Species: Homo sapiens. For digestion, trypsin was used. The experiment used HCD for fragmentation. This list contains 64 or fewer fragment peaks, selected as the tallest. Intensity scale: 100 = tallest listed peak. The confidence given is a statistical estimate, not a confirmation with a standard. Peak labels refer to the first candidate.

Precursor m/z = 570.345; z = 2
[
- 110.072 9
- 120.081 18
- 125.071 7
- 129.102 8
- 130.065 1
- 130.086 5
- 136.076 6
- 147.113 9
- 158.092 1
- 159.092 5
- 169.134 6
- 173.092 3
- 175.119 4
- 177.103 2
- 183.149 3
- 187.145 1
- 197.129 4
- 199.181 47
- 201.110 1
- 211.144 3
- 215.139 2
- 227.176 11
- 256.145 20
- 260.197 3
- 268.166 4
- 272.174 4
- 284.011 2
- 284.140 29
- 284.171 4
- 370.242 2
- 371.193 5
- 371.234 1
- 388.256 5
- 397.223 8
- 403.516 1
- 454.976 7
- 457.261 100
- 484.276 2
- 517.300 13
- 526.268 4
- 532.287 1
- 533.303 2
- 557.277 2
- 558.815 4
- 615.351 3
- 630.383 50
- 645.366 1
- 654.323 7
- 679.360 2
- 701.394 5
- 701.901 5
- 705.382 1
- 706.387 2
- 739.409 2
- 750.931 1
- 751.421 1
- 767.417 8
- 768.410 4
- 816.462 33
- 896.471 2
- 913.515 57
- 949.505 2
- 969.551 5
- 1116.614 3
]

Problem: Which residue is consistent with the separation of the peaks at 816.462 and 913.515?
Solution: Difference 97.053, in line with proline (P) (residue mass 97.053).

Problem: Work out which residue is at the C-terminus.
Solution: K, that is, lysine.

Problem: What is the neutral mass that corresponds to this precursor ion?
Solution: That works out to 1138.675 Da: (m/z − 1.00728) × 2.

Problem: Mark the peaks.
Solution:
* 147.113 = y1+
* 260.197 = y2+
* 388.256 = y3+
* 517.300 = y4+
* 630.383 = y5+
* 816.462 = y6+
* 913.515 = y7+
* 457.261 = y7++
* 227.176 = b2+
* 129.102 = y1-H2O+
* 130.086 = y1-NH3+
* 370.242 = y3-H2O+
* 199.181 = a2+
* 183.149 = int(IP-CO)
* 211.144 = int(IP)
* 256.145 = int(PW-CO)
* 284.140 = int(PW)
* 371.193 = int(IQ[Deamidated]Q)
* 397.223 = int(IPW)
* 484.276 = int(IQ[Deamidated]QL)
* 526.268 = int(PWIQ[Deamidated])
* 654.323 = int(PWIQ[Deamidated]Q)
* 159.092 = W immonium

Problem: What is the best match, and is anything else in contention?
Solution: IIPWIQ[Deamidated]QLK
Confidence in the match: 99%

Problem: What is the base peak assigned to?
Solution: m/z 457.261 corresponds to y7++, i.e. the last 7 residues (PWIQQLK), charge 2+.

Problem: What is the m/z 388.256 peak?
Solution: m/z 388.256: y3+, the last 3 residues (QLK), charge 1+.